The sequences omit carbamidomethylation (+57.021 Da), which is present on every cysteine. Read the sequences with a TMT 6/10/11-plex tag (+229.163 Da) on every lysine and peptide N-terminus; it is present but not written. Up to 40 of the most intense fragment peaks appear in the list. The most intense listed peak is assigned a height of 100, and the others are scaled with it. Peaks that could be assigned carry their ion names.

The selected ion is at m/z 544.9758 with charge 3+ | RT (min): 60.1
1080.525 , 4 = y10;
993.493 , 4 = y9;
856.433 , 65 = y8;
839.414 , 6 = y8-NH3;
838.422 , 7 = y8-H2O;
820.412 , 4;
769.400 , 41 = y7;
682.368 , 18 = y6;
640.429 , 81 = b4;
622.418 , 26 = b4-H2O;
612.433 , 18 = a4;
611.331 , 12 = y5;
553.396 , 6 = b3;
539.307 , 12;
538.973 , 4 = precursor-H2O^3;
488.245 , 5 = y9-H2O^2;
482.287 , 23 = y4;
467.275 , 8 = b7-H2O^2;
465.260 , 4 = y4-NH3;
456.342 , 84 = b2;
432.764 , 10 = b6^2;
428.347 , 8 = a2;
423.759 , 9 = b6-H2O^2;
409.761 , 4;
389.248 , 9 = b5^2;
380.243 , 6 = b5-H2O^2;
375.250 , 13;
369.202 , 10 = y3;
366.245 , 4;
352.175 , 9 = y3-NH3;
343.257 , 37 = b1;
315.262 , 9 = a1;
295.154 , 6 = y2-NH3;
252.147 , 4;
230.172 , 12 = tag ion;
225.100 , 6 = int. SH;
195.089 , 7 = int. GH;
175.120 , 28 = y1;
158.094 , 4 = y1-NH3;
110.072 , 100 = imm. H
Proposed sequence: LIPSHSSAEIGHR - 0.99
Mods: only the fixed ones
Molecular formula: C68[13C]4H118N21[15N]O21
Monoisotopic mass: 1631.8946 Da
Precursor mass error: +6.7 ppm
Source protein: Nicotinate-nucleotide--dimethylbenzimidazole phosphoribosyltransferase (cobT, B8G2F3)
Organism: Desulfitobacterium hafniense
Measured neutral mass: 1631.906 Da
Cleavage: one end was not made by the enzyme

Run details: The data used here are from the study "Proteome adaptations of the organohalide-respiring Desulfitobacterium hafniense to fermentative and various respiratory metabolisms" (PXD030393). Species: Desulfitobacterium hafniense DCB-2. Sample details: strain: DCB-2; material: cells; extract: OFF-Gel peptide fraction; fraction: 10. Proteins were digested with trypsin. Recorded with HCD fragmentation (instrument: Orbitrap Fusion Lumos).